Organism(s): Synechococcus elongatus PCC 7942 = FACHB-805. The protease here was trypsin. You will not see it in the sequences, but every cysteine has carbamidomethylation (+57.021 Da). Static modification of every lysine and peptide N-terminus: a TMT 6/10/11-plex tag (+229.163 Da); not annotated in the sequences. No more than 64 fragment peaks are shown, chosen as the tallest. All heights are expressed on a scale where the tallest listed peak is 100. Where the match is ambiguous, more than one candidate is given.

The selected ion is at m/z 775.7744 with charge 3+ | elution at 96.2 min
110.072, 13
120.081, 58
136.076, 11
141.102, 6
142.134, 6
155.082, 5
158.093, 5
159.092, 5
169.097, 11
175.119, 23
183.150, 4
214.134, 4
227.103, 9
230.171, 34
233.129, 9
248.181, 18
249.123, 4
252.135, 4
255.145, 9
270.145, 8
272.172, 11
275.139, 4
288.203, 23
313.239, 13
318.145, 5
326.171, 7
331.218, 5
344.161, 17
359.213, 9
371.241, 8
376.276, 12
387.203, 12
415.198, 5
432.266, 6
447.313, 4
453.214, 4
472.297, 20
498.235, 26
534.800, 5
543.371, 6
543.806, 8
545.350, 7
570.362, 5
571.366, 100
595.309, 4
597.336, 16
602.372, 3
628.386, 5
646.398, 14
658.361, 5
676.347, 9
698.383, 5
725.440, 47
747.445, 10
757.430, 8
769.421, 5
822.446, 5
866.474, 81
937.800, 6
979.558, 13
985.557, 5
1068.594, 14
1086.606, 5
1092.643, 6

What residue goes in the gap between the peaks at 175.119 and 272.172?
The distance between the peaks is 97.053, which fits the residue mass of proline (P), 97.053.

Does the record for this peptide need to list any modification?
Nope.

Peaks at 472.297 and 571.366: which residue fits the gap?
The spacing comes out at 99.069. That corresponds to valine (V), residue mass 99.068.

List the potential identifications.
ELVPGPYTFLLPATPEVPR
Reliability: 99%
Next best: none

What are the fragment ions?
immonium F 120.08
immonium Y 136.08
int PA-CO 141.10
int PG 155.08
y1-NH3 158.09
int PA 169.10
y1 175.12
int PE 227.10
tag ion 230.17
int TF 249.12
int PGP 252.14
y2-NH3 255.15
int PAT 270.15
y2 272.17
int GPY 318.15
int PEV 326.17
a1 331.22
b1 359.21
y3 371.24
int PGPY 415.20
b2 472.30
a3 543.37
b3 571.37
int PATPEV 595.31
y5 597.34
y6 698.38
b5 725.44
y7 769.42
y8 866.47
y9 979.56
b7 985.56
b8-H2O 1068.59
b8 1086.61
y10 1092.64

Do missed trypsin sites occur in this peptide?
The peptide contains none.

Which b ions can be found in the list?
b1, b2, b3, b5, b7 and b8.

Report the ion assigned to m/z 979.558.
The ion y9 accounts for m/z 979.558: the last 9 residues (LPATPEVPR), charge 1+.

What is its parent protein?
Translation factor SUA5 (Synpcc7942_2350, Q31KN9), residues 91 to 109.